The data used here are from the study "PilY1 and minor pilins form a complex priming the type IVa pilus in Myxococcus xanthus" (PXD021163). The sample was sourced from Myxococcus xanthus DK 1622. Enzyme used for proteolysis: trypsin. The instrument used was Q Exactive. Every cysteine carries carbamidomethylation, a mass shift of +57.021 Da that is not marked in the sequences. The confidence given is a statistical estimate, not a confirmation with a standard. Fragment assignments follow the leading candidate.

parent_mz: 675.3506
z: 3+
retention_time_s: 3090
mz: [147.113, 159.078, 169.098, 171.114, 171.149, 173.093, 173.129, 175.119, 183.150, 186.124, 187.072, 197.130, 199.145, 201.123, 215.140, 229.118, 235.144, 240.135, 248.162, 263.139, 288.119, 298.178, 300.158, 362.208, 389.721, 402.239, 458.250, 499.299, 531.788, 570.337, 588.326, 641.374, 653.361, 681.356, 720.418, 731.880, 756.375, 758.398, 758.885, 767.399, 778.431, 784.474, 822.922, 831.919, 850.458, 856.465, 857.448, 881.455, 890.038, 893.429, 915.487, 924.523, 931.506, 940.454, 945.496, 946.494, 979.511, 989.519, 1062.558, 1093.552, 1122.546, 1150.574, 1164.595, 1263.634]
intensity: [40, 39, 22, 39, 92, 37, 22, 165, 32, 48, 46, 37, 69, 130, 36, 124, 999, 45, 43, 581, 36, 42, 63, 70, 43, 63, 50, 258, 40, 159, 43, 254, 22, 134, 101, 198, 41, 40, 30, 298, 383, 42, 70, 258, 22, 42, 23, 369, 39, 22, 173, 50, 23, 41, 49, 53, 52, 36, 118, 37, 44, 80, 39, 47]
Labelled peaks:
175.119 → y1+
499.299 → y5+
570.337 → y6+
641.374 → y7+
778.431 → y8+
389.721 → y8++
915.487 → y9+
458.250 → y9++
1062.558 → y10+
531.788 → y10++
588.326 → y11++
681.356 → y13++
731.880 → y14++
767.399 → y15++
831.919 → y16++
881.455 → y17++
263.139 → b2+
362.208 → b3+
758.398 → y15-H2O++
758.885 → y15-NH3++
822.922 → y16-H2O++
235.144 → a2+
159.078 → int. TG
169.098 → int. AP
171.114 → int. AV
171.149 → int. VV-CO
173.093 → int. AT
187.072 → int. GE
199.145 → int. VV
201.123 → int. VE-CO
229.118 → int. VE
240.135 → int. AAP
288.119 → int. TGE
300.158 → int. VEA
Potential peptides: {"YVVEATGEIFHHAAPGAVR": "firm"}
PTMs: none | Calculated monoisotopic mass: 2023.0276 Da | Cleavages seen: 13 of 18 | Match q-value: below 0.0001 | Taxon: Myxococcus xanthus | Observed mass: 2023.030 Da | Residues the ladder does not order: Y1-V2, G7-E8, P15-V18